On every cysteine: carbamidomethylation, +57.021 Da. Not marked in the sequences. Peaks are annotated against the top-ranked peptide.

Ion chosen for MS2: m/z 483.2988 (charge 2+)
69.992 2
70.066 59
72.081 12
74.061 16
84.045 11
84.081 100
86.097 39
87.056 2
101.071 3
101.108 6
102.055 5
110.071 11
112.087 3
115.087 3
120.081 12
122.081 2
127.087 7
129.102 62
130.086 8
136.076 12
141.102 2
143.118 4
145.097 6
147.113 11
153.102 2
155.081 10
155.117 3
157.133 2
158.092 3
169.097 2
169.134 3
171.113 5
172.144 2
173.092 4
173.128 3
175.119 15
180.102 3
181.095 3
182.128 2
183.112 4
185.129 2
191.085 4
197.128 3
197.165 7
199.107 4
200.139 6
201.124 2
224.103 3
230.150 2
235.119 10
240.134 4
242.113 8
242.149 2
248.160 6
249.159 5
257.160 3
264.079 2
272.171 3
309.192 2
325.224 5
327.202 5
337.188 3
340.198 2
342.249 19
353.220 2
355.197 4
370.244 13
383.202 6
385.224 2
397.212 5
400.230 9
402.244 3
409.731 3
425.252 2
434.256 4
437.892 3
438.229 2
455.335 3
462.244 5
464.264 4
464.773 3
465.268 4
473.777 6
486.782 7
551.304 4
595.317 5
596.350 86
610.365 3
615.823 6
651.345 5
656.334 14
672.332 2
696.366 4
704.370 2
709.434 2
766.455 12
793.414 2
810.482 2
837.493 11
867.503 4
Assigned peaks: [(175.119, "y1+"), (400.230, "y4+"), (596.350, "y6+"), (709.434, "y7+"), (766.455, "y8+"), (837.493, "y9+"), (200.139, "b2+"), (257.160, "b3+"), (370.244, "b4+"), (158.092, "y1-NH3+"), (383.202, "y4-NH3+"), (182.128, "b2-H2O+"), (183.112, "b2-NH3+"), (240.134, "b3-NH3+"), (353.220, "b4-NH3+"), (101.108, "a1+"), (172.144, "a2+"), (342.249, "a4+"), (242.149, "internal-AGI"), (70.066, "immonium P"), (72.081, "immonium V"), (84.081, "immonium K-NH3"), (86.097, "immonium L/I"), (112.087, "immonium R-NH3")]
Hits: {"KAGIPVPAGR": 0.99}
Modified residues: none | Formula: C43H76N14O11 | Explained intensity: 50% | Bond coverage: 6 of 9 | Order taken from the database: P5-V6, P7-G9

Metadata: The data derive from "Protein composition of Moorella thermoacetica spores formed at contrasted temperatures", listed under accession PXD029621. The sample is from Moorella thermoacetica ATCC 39073. The study asks how sporulation temperature affects the structure and protein composition of Moorella thermoacetica spores. Spores were produced at the optimal (55 °C) or low-limit (45 °C) temperature, and total spore protein extracts were compared by label-free shotgun proteomics on three biological replicates per temperature. Conditions of this sample: strain: ATCC 39073; material: spores; treatment: sporulation at 55 °C; medium: meat liver agar; extract: total spore protein extract. Digestion enzyme: trypsin. Acquisition details: instrument Exactive Plus, fragmentation HCD.